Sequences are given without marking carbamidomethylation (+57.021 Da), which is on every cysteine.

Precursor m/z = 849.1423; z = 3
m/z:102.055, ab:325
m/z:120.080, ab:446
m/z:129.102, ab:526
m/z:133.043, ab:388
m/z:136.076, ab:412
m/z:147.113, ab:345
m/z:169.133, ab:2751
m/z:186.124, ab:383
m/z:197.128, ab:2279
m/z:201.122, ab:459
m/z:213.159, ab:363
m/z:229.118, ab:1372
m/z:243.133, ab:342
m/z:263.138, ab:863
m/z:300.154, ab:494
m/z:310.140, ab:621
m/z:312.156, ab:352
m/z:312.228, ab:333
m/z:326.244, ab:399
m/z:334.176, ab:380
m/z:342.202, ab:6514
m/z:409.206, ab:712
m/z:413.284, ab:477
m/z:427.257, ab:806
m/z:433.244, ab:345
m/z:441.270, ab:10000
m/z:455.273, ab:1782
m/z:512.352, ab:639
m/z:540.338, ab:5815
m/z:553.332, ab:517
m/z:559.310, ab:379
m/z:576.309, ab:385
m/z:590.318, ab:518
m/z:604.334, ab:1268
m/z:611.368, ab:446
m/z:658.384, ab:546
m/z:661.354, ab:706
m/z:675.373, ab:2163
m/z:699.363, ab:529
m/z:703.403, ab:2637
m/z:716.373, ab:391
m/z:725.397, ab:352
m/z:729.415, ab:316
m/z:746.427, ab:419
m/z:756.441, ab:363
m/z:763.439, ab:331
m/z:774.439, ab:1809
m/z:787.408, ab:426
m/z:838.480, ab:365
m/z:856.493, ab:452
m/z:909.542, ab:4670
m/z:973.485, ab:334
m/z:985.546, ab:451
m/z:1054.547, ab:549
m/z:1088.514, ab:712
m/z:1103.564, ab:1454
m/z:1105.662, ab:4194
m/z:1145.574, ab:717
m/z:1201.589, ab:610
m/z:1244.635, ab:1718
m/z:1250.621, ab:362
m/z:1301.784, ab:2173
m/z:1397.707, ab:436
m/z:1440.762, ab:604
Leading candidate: EFGKPLAIECVPVPVPGPGEILVK
Certainty: probable
Other candidates: none close
Modified residues: only the fixed ones; Monoisotopic mass: 2544.4026 Da; Precursor error: +1.0 ppm; Neutral mass: 2544.405 Da
Matched peaks: 102.055 [a1]; 120.080 [imm F]; 129.102 [y1-H2O]; 133.043 [imm C(cam)]; 147.113 [y1]; 300.154 [int. GEI]; 326.244 [int. ILV]; 427.257 [int. LAIE]; 455.273 [y9^2]; 553.332 [y11^2]; 725.397 [b7-H2O]; 838.480 [b8-H2O]; 856.493 [b8]; 909.542 [y9]; 985.546 [b9]; 1105.662 [y11]; 1145.574 [b10]; 1244.635 [b11]; 1301.784 [y13]; 1440.762 [b13]
Probable co-eluting peptide: WDPVIDWAANDLGAR/2 at m/z 849.91, with 716.373 [y7]; 787.408 [y8]; 973.485 [y9]; 1088.514 [y10]; 1201.589 [y11]

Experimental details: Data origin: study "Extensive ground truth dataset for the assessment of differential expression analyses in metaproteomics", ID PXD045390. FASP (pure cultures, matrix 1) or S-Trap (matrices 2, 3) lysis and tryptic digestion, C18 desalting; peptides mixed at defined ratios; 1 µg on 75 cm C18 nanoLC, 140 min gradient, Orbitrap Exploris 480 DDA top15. Digestion was done with trypsin. Spectra from Orbitrap Exploris 480, fragmentation method HCD.